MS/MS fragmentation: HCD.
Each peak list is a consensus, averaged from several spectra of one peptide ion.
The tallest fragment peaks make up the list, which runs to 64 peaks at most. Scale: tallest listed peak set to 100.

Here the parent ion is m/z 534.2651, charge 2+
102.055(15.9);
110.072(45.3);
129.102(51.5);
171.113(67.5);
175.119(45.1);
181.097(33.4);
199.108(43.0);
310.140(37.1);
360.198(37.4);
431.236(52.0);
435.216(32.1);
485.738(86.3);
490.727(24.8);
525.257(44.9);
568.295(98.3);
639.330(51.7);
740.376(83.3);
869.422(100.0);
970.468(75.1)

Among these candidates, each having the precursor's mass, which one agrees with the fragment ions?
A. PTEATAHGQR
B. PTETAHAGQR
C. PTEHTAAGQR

PTETAHAGQR, option B. Matched b and y ions by option: 9 for A, 11 for B and 9 for C.

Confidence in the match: 0.99
Assignments: 869.422 y8 | 568.295 y5 | 485.738 y9 2+ | 740.376 y7 | 970.468 y9 | 171.113 a2 | 431.236 y4 | 639.330 y6 | 110.072 H immonium | 175.119 y1 | 525.257 p-H2O 2+ | 199.108 b2 | 360.198 y3 | 310.140 b3-H2O | 181.097 b2-H2O | 435.216 y8 2+ | 102.055 E immonium